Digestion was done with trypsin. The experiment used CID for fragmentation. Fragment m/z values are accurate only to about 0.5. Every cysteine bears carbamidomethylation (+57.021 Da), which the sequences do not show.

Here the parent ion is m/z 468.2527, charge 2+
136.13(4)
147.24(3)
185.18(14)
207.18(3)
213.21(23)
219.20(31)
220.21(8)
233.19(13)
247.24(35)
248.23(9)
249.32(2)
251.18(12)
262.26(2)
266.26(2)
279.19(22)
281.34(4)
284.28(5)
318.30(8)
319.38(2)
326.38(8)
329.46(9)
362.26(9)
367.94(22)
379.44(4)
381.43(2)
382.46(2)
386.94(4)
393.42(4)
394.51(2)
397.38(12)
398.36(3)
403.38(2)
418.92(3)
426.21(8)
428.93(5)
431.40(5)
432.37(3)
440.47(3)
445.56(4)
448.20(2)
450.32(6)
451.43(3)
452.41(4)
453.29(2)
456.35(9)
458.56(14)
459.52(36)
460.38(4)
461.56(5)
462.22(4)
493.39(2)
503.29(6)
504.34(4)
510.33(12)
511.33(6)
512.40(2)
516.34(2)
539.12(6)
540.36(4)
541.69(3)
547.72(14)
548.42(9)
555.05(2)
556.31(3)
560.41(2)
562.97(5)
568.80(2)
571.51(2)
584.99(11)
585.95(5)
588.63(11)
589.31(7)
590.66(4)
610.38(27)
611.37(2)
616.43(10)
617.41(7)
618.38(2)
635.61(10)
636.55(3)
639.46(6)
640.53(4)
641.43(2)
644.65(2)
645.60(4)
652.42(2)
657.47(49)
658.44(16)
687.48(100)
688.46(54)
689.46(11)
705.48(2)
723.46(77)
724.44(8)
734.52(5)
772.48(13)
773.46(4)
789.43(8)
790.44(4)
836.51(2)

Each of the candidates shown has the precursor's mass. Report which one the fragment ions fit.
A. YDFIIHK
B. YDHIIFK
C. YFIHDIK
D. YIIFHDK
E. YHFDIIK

Answer: A
Ion types: b and y; matched: 13 for A, 7 for B, 6 for C, 5 for D and 8 for E.

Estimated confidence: 99%
Explained peaks:
y1 147.24
a2 251.18
y2-H2O 266.26
b2 279.19
y2 284.28
y5(2+) 329.46
y3 397.38
b3 426.21
parent-H2O(2+) 459.52
y4-NH3 493.39
y4 510.33
b5 652.42
y5 657.47
y5 isotope 658.44
y6 772.48
y6 isotope 773.46
b6 789.43
b6 isotope 790.44